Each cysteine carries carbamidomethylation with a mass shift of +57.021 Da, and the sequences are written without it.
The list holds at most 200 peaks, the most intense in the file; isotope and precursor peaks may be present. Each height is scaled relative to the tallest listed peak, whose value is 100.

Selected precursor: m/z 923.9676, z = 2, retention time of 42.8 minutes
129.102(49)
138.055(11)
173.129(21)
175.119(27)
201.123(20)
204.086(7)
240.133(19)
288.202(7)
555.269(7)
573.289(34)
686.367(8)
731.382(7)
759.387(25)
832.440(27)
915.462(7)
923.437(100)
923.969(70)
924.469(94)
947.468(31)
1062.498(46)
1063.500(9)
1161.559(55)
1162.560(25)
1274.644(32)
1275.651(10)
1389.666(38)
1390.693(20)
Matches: {"SLEKDIVDDTSGHFKR": 0.99}
Mods: none
Chemical formula: C79H127N23O28
Mass error: -0.8 ppm
Cleavages seen: 10 of 15
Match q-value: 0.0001
Source protein: Annexin (DPMN_036687, A0A9D4RP24)
Location: 135-150
Organism: Dreissena polymorpha
Measured neutral mass: 1845.921 Da
Order not shown by the fragments: S1-L2, S11-K15
Assigned peaks: 175.119 is y1; 731.382 is y6; 832.440 is y7; 947.468 is y8; 1062.498 is y9; 1161.559 is y10; 1274.644 is y11; 1389.666 is y12; 759.387 is y13++; 201.123 is b2; 573.289 is b5; 686.367 is b6; 555.269 is b5-H2O; 173.129 is a2; 915.462 is p-NH3++; 923.969 is p++; 924.469 is p++ M+1; 1063.500 is y9 M+1; 1162.560 is y10 M+1; 1275.651 is y11 M+1

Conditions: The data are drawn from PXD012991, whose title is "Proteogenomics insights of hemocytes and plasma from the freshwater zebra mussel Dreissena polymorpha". Sampled organism(s): Dreissena polymorpha. Proteogenomic study of zebra mussel hemolymph combining RNA-seq-derived protein databases with shotgun proteomics to discover immune proteins in hemocytes and plasma. Four hemolymph-derived protein samples were analysed. The proteins had been digested by trypsin. The data come from Q Exactive.